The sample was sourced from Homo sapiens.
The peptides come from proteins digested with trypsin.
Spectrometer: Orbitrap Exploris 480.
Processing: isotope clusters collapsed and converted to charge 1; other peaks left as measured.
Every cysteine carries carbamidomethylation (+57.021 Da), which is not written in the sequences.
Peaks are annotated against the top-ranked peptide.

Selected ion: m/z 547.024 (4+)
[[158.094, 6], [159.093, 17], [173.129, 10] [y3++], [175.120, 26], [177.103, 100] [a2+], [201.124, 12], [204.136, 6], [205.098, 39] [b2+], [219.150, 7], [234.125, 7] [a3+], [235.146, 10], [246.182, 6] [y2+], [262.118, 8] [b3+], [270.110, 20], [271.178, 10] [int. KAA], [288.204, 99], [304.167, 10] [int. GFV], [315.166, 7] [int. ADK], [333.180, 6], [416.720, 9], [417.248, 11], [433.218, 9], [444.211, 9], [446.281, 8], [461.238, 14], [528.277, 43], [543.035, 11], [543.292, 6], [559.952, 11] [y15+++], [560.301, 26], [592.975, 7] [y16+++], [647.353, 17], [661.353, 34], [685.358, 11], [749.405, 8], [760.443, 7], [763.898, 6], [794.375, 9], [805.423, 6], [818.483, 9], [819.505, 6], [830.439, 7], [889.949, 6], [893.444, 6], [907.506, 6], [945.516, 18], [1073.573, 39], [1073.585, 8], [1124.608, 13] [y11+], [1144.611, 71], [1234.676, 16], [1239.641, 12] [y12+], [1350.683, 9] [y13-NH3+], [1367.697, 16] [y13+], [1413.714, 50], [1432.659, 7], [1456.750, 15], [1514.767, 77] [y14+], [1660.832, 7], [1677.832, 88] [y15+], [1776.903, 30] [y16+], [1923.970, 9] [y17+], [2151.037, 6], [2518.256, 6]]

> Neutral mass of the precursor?
M = (m/z − 1.00728) × 4 = 2184.067 Da.

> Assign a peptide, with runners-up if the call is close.
GFGFVYFQN(deam)HDAADKAAVVK (0.95)

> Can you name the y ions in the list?
y2, y3, y11, y12, y13, y14, y15, y16 and y17.

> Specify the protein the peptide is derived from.
Heterogeneous nuclear ribonucleoprotein A0 (HNRNPA0, Q13151), residues 140 to 159.

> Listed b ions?
b2 and b3.